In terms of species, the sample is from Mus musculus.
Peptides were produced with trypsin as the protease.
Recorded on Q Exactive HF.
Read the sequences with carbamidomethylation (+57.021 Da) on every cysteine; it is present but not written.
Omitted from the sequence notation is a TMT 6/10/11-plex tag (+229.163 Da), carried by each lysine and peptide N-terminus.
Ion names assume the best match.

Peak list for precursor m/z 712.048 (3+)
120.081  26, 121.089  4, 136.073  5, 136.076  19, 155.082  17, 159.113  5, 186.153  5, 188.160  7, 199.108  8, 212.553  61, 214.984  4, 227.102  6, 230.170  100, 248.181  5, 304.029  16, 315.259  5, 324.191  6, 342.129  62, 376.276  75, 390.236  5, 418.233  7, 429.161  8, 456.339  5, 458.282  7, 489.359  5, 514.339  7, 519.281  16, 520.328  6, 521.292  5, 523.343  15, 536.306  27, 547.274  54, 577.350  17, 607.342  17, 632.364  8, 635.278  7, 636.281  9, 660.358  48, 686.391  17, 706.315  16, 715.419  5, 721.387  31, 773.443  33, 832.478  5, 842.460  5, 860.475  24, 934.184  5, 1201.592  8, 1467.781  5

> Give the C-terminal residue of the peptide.
It is lysine (K).

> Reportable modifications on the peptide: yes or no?
No, nothing to report.

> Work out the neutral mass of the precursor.
The calculation (m/z − 1.00728) × 3 returns 2133.122 Da.

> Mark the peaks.
199.108 -> int. PE-CO, 227.102 -> int. PE, 230.170 -> whole tag, 342.129 -> int. PED, 376.276 -> y1, 390.236 -> a2, 418.233 -> b2, 429.161 -> int. SPED, 519.281 -> a3, 536.306 -> y2, 547.274 -> b3, 607.342 -> y3, 632.364 -> a4, 660.358 -> b4, 721.387 -> y4, 773.443 -> b5, 832.478 -> a6, 842.460 -> b6-H2O, 860.475 -> b6, 1201.592 -> b9

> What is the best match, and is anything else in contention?
#1 GMELLSPEDLVNACK [99%]

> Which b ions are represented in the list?
b2, b3, b4, b5, b6 and b9.

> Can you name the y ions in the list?
y1, y2, y3 and y4.

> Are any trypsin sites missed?
Missed cleavages: none.